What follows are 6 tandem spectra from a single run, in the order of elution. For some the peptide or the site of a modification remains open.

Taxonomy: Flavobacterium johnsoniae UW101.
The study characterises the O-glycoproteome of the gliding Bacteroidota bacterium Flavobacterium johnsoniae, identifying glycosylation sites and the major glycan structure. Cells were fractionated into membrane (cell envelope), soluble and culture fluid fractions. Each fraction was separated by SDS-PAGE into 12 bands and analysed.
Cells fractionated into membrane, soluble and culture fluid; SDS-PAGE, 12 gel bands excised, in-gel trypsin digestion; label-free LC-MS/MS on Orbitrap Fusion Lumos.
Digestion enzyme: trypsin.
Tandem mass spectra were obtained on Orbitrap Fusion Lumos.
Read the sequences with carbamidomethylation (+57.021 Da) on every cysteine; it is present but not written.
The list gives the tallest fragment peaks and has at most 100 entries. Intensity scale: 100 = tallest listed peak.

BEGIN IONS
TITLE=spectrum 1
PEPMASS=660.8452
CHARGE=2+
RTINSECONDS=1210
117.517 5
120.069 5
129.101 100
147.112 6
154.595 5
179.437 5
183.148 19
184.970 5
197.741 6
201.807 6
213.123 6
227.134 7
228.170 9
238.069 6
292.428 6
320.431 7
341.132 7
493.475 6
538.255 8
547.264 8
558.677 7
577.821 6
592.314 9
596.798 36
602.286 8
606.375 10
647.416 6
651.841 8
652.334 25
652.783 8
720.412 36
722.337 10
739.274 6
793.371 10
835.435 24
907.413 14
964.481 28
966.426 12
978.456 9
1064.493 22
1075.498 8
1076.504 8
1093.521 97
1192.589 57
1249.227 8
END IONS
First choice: KVEEN(+0.98)NFGVRK
How sure: 0.98
Formula: C57H93N17O19
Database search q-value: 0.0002
Organism: Flavobacterium johnsoniae
Interpreted peaks:
mz,ion
129.101,y1-H2O
1093.521,y9
1192.589,y10
720.412,y6
596.798,y10(2+)
964.481,y8
652.334,parent-NH3(2+)
835.435,y7
606.375,y5
228.170,b2
1076.504,y9-NH3
547.264,y9(2+)
538.255,y9-H2O(2+)
651.841,parent-H2O(2+)
147.112,y1

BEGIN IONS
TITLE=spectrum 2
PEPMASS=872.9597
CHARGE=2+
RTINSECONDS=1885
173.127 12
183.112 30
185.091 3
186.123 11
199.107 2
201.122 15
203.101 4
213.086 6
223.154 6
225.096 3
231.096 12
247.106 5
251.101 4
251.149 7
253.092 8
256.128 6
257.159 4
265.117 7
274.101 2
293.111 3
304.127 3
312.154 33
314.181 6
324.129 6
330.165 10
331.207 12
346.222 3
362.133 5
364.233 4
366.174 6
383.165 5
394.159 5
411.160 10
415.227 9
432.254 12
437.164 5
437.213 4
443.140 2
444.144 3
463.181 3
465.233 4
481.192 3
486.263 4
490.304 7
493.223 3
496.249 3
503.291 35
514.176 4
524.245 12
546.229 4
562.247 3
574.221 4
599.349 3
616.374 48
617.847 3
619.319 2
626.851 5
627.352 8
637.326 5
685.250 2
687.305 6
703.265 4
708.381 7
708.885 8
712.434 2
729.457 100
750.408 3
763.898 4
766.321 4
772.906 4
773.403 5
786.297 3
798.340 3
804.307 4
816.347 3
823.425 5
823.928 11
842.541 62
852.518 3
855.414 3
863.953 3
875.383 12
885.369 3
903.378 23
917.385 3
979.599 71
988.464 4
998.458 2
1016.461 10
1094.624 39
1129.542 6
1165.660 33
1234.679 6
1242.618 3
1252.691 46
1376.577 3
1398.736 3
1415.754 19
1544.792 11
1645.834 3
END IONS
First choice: VTEYSADHIIIATGAR(+28.03)
How sure: 0.90
Formula: C77H125N21O25
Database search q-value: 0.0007
Organism: Flavobacterium johnsoniae
Interpreted peaks:
mz,ion
729.457,y7
979.599,y9
842.541,y8
616.374,y6
1252.691,y12
1094.624,y10
503.291,y5
312.154,b3-H2O
1165.660,y11
183.112,b2-H2O
903.378,b8
1415.754,y13
201.122,b2
432.254,y4
875.383,a8
173.127,a2
231.096,internal TE
331.207,y3
1544.792,y14
186.123,y1-NH3
1016.461,b9
330.165,b3
411.160,internal SADH
415.227,y4-NH3
253.092,internal DH
708.885,y13(2+) isotope
251.149,internal HI
490.304,y9(2+)
708.381,y13(2+)
265.117,internal EY-CO
223.154,internal HI-CO
314.181,y3-NH3
1234.679,y12-H2O
1129.542,b10
366.174,internal DHI
324.129,internal ADH
213.086,internal TE-H2O
823.425,y15(2+)
626.851,y12(2+)
394.159,internal TEY
773.403,y14(2+) isotope
437.164,internal YSAD
203.101,internal TE-CO
364.233,internal HII
437.213,internal ADHI
251.101,internal YS
763.898,y14-H2O(2+)
486.263,y5-NH3
465.233,a4
772.906,y14(2+)
766.321,b7
988.464,a9
257.159,y2-NH3
885.369,b8-H2O
225.096,internal DH-CO
1398.736,y13-NH3
562.247,b5-H2O
1645.834,y15
481.192,internal TEYS
1242.618,b11
293.111,internal EY
863.953,parent-H2O(2+)
617.847,y12-H2O(2+)
599.349,y6-NH3
493.223,b4
998.458,b9-H2O
712.434,y7-NH3
274.101,internal SAD

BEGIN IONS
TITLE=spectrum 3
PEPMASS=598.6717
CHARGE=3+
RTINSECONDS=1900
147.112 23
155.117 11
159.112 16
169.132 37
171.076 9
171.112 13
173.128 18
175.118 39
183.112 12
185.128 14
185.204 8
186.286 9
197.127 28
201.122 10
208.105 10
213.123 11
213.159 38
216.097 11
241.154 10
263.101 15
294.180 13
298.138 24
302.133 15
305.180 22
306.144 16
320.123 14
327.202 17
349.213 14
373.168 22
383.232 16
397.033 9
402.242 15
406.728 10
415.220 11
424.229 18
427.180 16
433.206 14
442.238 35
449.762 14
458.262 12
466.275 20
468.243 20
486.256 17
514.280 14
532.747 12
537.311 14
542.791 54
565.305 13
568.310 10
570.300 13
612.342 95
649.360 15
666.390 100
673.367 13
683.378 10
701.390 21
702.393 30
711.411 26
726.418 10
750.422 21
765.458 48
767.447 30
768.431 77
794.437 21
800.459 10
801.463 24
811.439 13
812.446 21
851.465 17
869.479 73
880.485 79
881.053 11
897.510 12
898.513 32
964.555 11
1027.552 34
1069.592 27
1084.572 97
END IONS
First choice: (+26.02)-TIKNEISLTGVGLHTGK
How sure: 0.80
Interpreted peaks:
mz,ion
768.431,y8
869.479,y9
213.159,a2
442.238,y4
1069.592,y11
711.411,y7
147.112,y1
305.180,y3
750.422,y8-H2O
812.446,b7
794.437,b7-H2O
424.229,y4-H2O
851.465,y9-H2O
327.202,internal GVGL
537.311,y5-H2O
185.128,b3(2+)
897.510,parent(2+)
964.555,y10-H2O
406.728,b7(2+)
241.154,b2

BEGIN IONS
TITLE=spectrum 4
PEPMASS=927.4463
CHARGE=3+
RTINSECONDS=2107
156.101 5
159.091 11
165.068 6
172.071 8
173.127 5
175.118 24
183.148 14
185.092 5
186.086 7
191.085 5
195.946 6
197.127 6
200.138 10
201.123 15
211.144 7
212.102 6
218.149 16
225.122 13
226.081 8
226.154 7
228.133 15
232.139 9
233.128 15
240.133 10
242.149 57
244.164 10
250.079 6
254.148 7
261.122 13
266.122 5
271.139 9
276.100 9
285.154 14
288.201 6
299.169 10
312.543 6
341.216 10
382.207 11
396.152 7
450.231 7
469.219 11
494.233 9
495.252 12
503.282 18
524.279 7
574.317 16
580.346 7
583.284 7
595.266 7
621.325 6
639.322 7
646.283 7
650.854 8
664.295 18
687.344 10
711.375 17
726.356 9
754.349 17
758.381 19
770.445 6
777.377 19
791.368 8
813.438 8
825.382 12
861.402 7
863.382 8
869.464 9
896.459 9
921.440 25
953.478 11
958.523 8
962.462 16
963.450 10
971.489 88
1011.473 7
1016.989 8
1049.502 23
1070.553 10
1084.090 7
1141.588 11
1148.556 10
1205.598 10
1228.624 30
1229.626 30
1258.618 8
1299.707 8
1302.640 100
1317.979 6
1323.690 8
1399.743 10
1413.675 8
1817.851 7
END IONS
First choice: AM(+31.99)SDKVIGQIM(+15.99)QQPGVQYAYTTFR
How sure: 0.80
Interpreted peaks:
mz,ion
1302.640,y11
921.440,y7
175.118,y1
1049.502,y8
777.377,b7
758.381,y6
664.295,b6
962.462,b9
285.154,internal GVQ
382.207,internal QPGV
687.344,y5
299.169,internal IGQ
1148.556,y9
1205.598,y10
1413.675,y12-NH3
254.148,internal PGV
646.283,b6-H2O
524.279,y4

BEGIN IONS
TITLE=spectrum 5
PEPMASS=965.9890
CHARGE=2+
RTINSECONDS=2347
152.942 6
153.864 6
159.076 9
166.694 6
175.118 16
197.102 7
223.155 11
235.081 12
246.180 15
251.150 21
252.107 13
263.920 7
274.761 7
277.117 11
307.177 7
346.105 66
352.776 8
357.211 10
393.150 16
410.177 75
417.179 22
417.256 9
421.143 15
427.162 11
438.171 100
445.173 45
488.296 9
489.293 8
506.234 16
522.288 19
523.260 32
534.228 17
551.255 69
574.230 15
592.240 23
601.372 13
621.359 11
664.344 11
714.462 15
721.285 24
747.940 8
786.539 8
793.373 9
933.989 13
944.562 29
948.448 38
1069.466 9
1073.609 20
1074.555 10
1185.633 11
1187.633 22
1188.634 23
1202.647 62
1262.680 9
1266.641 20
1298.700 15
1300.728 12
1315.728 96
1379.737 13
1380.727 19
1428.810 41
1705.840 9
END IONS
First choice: DANHLIEEFM(+15.99)LLANRK selected as M+1
How sure: 0.99
Formula: C84H136N24O26S
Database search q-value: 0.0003
Organism: Flavobacterium johnsoniae
Interpreted peaks:
mz,ion
438.171,b4
1315.728,y11-CH4SO
410.177,a4
551.255,b5
1202.647,y10-CH4SO
1428.810,y12-CH4SO
523.260,a5
944.562,y8-CH4SO
1073.609,y9-CH4SO
1266.641,y10
534.228,b5-NH3
714.462,y6
421.143,b4-NH3
601.372,y5
1379.737,y11
664.344,b6
159.076,a2
488.296,y4
793.373,b7
417.256,y3

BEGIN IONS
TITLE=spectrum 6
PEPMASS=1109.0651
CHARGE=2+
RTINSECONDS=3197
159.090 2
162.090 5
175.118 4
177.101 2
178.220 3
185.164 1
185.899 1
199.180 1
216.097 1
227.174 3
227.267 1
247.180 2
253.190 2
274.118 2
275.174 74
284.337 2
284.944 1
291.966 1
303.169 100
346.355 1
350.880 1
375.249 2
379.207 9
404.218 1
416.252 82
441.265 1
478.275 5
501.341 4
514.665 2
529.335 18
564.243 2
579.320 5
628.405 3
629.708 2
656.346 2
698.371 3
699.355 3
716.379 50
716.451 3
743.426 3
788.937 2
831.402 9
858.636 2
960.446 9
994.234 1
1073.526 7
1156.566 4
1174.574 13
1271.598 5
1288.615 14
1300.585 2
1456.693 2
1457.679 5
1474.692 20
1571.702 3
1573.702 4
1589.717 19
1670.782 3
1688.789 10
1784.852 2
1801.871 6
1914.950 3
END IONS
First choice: (+26.02)-YLLLVDWNTLEDHTVGFR
How sure: 0.90
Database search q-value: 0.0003
Organism: Flavobacterium johnsoniae
Interpreted peaks:
mz,ion
303.169,b2
416.252,b3
275.174,a2
716.379,y6
1474.692,y12
1589.717,y13
529.335,b4
1288.615,y11
1174.574,y10
1688.789,y14
960.446,y8
379.207,y3
831.402,y7
1073.526,y9
1801.871,y15
162.090,a1
1271.598,y11-NH3
478.275,y4
1457.679,y12-NH3
579.320,y5
1156.566,y10-H2O
501.341,a4
175.118,y1
1571.702,y13-H2O
743.426,b6
699.355,y6-NH3
227.174,internal LL
1670.782,y14-H2O
1914.950,y16
628.405,b5
698.371,y6-H2O
1784.852,y15-NH3
1456.693,y12-H2O
159.090,imm W
199.180,internal LL-CO
441.265,internal LLVD
216.097,internal NT